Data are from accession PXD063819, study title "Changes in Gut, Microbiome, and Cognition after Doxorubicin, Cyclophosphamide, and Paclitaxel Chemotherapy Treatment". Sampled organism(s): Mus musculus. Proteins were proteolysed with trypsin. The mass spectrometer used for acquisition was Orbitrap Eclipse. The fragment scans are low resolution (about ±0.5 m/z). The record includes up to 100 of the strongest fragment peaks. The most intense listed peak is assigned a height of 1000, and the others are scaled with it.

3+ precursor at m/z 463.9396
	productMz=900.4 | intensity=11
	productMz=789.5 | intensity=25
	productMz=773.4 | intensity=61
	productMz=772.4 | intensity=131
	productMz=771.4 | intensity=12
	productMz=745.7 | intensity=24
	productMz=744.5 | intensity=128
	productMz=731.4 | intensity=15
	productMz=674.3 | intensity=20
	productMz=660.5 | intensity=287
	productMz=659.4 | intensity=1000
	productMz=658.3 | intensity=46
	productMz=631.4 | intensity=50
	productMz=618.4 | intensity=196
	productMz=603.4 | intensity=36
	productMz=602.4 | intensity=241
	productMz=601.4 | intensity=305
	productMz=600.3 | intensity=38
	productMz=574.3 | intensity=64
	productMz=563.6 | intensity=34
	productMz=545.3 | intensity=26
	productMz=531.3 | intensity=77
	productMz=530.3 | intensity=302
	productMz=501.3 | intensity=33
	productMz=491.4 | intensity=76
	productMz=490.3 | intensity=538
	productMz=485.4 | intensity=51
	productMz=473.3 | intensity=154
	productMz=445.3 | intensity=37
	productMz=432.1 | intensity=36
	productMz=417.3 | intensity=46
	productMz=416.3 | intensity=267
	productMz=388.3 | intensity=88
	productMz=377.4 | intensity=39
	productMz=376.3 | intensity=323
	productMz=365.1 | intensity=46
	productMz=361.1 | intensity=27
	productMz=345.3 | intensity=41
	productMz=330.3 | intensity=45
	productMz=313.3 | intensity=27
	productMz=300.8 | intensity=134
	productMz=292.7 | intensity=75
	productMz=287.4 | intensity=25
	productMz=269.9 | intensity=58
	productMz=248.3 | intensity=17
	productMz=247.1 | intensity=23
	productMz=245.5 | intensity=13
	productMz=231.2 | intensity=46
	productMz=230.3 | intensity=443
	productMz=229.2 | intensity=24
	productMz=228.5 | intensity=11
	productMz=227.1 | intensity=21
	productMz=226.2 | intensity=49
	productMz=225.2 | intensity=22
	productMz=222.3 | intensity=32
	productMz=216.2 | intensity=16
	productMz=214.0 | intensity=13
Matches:
1. (tmt)-WWGLQNK(tmt) - 0.99
PTMs: a TMT 6/10/11-plex tag on the N-terminus and a TMT 6/10/11-plex tag on K7; Elemental formula: C61[13C]8H102N14[15N]2O14; Calculated monoisotopic mass: 1388.7971 Da; Intensity explained: 63%; Bond coverage: 5 of 6; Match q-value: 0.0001; Precursor neutral mass: 1388.797 Da
What each peak is: 376.3 y1 | 377.4 y1 M+1 | 388.3 a1 | 416.3 b1 | 417.3 b1 M+1 | 473.3 y2-NH3 | 490.3 y2 | 491.4 y2 M+1 | 574.3 a2 | 601.4 y3-NH3 | 618.4 y3 | 631.4 a3 | 659.4 b3 | 660.5 b3 M+1 | 731.4 y4 | 744.5 a4 | 772.4 b4 | 773.4 b4 M+1 | 900.4 b5